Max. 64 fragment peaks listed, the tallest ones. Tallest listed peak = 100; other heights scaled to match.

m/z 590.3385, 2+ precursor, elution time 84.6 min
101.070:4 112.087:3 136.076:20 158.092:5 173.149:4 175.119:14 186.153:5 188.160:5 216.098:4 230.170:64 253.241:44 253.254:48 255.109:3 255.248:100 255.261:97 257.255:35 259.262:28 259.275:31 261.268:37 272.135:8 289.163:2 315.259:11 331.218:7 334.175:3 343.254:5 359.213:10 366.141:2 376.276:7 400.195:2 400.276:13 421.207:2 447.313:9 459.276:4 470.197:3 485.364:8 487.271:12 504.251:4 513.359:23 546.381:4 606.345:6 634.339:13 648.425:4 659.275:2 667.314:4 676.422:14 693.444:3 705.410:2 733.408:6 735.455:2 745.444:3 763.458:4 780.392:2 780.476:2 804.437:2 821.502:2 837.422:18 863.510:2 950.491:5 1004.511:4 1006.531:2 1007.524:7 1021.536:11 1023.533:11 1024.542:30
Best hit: [TMT6plex]-IGLYSQNR (prob. 99%)
PTMs: a TMT 6/10/11-plex tag on the N-terminus
Formula: C49[13C]4H87N14[15N]O15
Calculated monoisotopic mass: 1178.6611 Da
Precursor mass error: +1.2 ppm
Share of listed intensity explained: 28%
Cleavages seen: 7 of 7
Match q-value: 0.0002
Neutral mass: 1178.662 Da
Order not fixed by the main ion series: none
Assignments: 101.070 -> Imm-Q, 112.087 -> Imm-R-NH3, 136.076 -> Imm-Y, 158.092 -> y1-NH3, 175.119 -> y1, 230.170 -> cleaved tag, 272.135 -> y2-NH3, 289.163 -> y2, 315.259 -> a1, 343.254 -> b1, 400.195 -> y3-NH3, 400.276 -> b2, 485.364 -> a3, 504.251 -> y4, 513.359 -> b3, 648.425 -> a4, 667.314 -> y5, 676.422 -> b4, 735.455 -> a5, 745.444 -> b5-H2O, 763.458 -> b5, 780.392 -> y6, 837.422 -> y7

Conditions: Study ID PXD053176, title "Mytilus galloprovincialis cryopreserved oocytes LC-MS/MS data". The sample was sourced from Mytilus galloprovincialis. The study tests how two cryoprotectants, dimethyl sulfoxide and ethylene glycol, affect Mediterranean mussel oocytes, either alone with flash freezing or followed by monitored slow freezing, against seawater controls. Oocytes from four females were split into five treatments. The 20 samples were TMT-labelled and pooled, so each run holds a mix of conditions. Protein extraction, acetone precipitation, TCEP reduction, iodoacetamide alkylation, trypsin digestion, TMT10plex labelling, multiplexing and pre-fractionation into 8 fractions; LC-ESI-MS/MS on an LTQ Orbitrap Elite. The sample: material: oocytes; multiplexed conditions: seawater control, DMSO 1.5 M, ethylene glycol 1.5 M, each cryoprotectant with flash freezing or monitored slow freezing; fraction: 5. The proteins had been digested by trypsin. The instrument in this experiment was LTQ Orbitrap Elite.